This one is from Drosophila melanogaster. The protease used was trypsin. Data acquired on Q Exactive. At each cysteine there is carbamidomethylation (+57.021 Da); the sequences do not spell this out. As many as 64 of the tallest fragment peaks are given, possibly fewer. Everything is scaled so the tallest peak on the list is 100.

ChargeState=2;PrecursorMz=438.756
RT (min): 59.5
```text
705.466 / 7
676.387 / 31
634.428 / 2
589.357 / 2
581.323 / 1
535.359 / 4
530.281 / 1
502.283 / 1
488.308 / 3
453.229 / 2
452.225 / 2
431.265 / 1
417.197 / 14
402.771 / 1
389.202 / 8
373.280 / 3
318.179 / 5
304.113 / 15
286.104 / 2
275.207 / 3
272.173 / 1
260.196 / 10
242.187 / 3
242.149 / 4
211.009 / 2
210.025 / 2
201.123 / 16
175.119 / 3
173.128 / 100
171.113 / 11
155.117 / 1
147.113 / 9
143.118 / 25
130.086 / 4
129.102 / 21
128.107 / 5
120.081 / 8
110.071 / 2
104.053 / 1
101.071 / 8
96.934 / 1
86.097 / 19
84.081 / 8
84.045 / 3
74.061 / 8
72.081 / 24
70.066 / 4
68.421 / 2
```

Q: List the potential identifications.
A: TVSTDIIK [99%]

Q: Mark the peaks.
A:
173.13: a2+
676.39: y6+
72.08: imm. V
129.10: y1-H2O+
86.10: imm. L/I
201.12: b2+
304.11: STD internal
417.20: STDI internal
260.20: y2+
147.11: y1+
74.06: a1+
389.20: b4+
84.08: imm. K-NH3
130.09: y1-NH3+
373.28: y3+
242.19: y2-H2O+
488.31: y4+
286.10: STD-H2O internal
589.36: y5+